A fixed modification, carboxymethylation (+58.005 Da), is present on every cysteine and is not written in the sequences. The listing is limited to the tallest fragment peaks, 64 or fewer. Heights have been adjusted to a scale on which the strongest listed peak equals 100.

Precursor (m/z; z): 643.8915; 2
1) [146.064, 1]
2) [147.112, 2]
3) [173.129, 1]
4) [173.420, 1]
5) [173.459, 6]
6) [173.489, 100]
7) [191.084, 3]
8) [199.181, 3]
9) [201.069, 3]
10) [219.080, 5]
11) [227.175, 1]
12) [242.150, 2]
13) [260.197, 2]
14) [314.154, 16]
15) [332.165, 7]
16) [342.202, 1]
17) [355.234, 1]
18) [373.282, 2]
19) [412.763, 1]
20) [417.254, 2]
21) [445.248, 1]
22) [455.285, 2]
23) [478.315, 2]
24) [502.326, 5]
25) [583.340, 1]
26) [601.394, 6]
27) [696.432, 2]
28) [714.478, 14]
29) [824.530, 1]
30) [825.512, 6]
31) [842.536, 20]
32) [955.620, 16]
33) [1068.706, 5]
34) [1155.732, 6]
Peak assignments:
147.112,y1 +K
260.197,y2 +L
373.282,y3 +I
502.326,y4 +E
601.394,y5 +V
714.478,y6 +L
842.536,y7 +Q
955.620,y8 +L
478.315,y8++
1068.706,y9 +L
1155.732,y10 +S
219.080,b2 +MS
332.165,b3 +L
445.248,b4 +L
824.530,y7-H2O
825.512,y7-NH3
412.763,y7-H2O++
201.069,b2-H2O
314.154,b3-H2O
191.084,a2
417.254,a4
199.181,internal LL-CO
227.175,internal LL
242.150,internal LQ
342.202,internal LVE
355.234,internal LLQ
455.285,internal LVEI
Possible identities: {"MSLLQLVEILK": "near certain, 99%"}
Molecular formula: C59H107N13O16S
Mass error: +0.4 ppm
Explained intensity: 55%
Precursor neutral mass: 1285.768 Da
Order not shown by the fragments: none

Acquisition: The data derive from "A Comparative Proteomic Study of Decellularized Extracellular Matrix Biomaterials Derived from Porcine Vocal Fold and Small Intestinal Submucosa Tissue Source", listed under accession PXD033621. In terms of species, the sample is from Sus scrofa. Sample conditions: material: vocal fold; treatment: decellularized. Proteins were cut into peptides with trypsin. Analysis was carried out on Orbitrap Fusion.